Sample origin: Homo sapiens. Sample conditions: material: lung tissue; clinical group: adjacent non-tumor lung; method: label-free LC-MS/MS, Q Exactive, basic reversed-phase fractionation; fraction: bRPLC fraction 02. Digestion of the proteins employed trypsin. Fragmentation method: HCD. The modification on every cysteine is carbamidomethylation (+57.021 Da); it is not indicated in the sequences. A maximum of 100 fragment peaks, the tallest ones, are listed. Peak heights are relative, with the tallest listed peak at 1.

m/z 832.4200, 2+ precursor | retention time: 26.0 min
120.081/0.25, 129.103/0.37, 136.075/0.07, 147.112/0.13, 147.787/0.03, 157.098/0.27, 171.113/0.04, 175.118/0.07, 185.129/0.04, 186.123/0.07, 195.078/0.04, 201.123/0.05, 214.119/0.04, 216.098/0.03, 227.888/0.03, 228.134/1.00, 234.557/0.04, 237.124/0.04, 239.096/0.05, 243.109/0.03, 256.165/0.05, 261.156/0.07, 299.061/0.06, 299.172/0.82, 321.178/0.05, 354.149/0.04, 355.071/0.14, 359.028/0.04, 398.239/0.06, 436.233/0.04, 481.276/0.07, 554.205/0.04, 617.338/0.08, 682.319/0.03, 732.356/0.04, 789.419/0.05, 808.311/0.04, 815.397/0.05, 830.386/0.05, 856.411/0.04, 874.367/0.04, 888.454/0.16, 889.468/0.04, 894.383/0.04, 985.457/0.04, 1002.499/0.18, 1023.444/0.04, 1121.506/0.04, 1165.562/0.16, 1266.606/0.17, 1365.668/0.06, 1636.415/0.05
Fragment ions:
| m/z | ion |
|---|---|
| 147.112 | y1 |
| 261.156 | y2 |
| 617.338 | y5 |
| 732.356 | y6 |
| 888.454 | y8 |
| 1002.499 | y9 |
| 1165.562 | y10 |
| 1266.606 | y11 |
| 1365.668 | y12 |
| 157.098 | b1 |
| 228.134 | b2 |
| 299.172 | b3 |
| 398.239 | b4 |
| 985.457 | y9-NH3 |
| 481.276 | b5-H2O |
| 815.397 | b8-H2O |
| 129.103 | a1 |
| 171.113 | internal-AV |
| 201.123 | internal-VT |
| 136.075 | immonium Y |
Possible peptides:
  (+43.01)-LAAVTYNGVDNNKNK: almost certain, 99%
PTMs: carbamylation on the N-terminus | Theoretical neutral mass: 1662.8325 Da | Share of listed intensity explained: 70% | Observed mass: 1662.825 Da | Residues whose order the peaks leave open: G8-V9, N11-K13